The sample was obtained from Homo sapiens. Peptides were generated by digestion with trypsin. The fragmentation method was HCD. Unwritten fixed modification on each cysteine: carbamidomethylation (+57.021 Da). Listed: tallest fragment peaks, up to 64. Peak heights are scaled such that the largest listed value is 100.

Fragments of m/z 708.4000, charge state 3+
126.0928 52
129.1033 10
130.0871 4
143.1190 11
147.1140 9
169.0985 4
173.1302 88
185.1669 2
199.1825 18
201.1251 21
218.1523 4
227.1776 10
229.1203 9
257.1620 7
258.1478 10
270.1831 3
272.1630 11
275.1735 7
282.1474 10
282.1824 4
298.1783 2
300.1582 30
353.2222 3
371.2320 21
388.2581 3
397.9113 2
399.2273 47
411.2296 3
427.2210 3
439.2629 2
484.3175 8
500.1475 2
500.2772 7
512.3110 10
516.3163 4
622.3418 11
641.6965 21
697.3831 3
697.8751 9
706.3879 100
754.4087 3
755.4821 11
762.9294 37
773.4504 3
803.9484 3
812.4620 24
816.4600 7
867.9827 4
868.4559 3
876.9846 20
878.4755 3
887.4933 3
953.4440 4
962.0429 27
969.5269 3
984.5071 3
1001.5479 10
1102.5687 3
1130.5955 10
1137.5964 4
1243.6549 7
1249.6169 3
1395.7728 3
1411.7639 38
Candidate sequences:
- TVK[Acetyl]EVLPALENNKEQIQK | confident
PTMs: acetylation on K3
Formula: C93H159N25O31
Calculated mass: 2122.1634 Da
Error: +7.0 ppm
Share of listed intensity explained: 87%
Bond coverage: 14 of 17
Source protein: Prefoldin subunit 2 (PFDN2, Q9UHV9)
Location: 82-99
Identified fragments: imm(K(ac)-17) = 126.09 | y1-18 = 129.10 | y1-17 = 130.09 | imm(K(ac)) = 143.12 | y1 = 147.11 | PA internal = 169.10 | a2 = 173.13 | b2 = 201.13 | EV internal = 229.12 | y2-18 = 257.16 | y2-17 = 258.15 | VK[Acetyl] internal = 270.18 | K[Acetyl]E-28 internal = 272.16 | y2 = 275.17 | K[Acetyl]E-18 internal = 282.15 | LPA internal = 282.18 | K[Acetyl]E internal = 300.16 | b3-18 = 353.22 | b3 = 371.23 | y3 = 388.26 | VK[Acetyl]E internal = 399.23 | PALE internal = 411.23 | b4 = 500.28 | K[Acetyl]EVL internal = 512.31 | y4 = 516.32 | y10^2 = 622.34 | y16^3 = 641.70 | y12-18^2 = 697.38 | y12-17^2 = 697.88 | y12^2 = 706.39 | y13-17^2 = 754.41 | y13^2 = 762.93 | y6 = 773.45 | y14-17^2 = 803.95 | y14^2 = 812.46 | y15-18^2 = 867.98 | y15^2 = 876.98 | y7 = 887.49 | y16^2 = 962.04 | y8-17 = 984.51 | y8 = 1001.55 | y9 = 1130.60 | y12 = 1411.76